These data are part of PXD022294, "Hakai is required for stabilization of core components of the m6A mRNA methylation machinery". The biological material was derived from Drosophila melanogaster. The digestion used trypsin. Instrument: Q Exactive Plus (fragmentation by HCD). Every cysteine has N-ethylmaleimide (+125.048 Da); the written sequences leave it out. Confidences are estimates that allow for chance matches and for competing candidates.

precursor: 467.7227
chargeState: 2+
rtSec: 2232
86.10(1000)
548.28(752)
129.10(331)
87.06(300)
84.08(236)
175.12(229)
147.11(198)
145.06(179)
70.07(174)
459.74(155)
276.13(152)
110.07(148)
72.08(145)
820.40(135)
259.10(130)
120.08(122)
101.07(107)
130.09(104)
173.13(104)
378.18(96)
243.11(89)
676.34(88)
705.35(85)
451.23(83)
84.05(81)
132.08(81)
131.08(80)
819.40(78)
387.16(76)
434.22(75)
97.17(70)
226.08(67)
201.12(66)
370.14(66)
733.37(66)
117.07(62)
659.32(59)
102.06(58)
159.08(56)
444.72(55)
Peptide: SGNQPFER
Assignment confidence: 99%
Runners-up: nothing close
Molecular formula: C39H59N13O14
Calculated monoisotopic mass: 933.4304 Da
Share of listed intensity explained: 41%
Cleavages seen: 5 of 7
Protein's organism: Drosophila melanogaster
Interpreted peaks: 70.07 (Imm-P), 84.05 (Imm-E-H2O), 87.06 (Imm-N), 101.07 (Imm-Q), 102.06 (Imm-E), 117.07 (a2+), 120.08 (Imm-F), 145.06 (b2+), 175.12 (y1+), 259.10 (b3+), 370.14 (b4-NH3+), 387.16 (b4+), 451.23 (y3+), 548.28 (y4+), 659.32 (y5-NH3+), 676.34 (y5+)